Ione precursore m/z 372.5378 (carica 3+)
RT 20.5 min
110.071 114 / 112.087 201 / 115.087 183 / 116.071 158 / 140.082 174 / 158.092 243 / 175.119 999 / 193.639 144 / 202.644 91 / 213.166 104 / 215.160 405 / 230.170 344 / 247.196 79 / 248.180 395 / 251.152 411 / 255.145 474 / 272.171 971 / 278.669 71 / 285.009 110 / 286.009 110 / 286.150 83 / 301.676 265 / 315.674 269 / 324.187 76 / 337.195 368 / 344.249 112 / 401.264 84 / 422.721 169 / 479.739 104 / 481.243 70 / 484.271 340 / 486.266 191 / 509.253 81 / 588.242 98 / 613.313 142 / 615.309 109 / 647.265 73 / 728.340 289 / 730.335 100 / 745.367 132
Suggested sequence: [TMT6plex]-RDEDVPR
Estimated confidence: very high, 99%
Close rivals: none
PTMs: a TMT 6/10/11-plex tag on the N-terminus
Explained intensity: 62%
From protein: Titin (TTN, A0A5F5PKC5)
Location: 33370-33376
Precursor neutral mass: 1114.592 Da
Marked peaks:
112.09	immonium R-NH3
158.09	y1-NH3
175.12	y1
193.64	b1 2+
230.17	tag ion
251.15	b2 2+
255.15	y2-NH3
272.17	y2
315.67	b3 2+
422.72	b5 2+
484.27	b2-NH3
486.27	y4
613.31	b3-NH3
615.31	y5
728.34	b4-NH3
730.34	y6
745.37	b4

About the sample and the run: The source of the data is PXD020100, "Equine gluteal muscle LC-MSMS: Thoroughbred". Biological source: Equus caballus. Sample details: strain: Thoroughbred; material: gluteus medius muscle; mixed groups: 5 RER-susceptible and 5 control horses in one TMT11 multiplex. Peptides were produced with trypsin as the protease. The measurements were made on Q Exactive HF.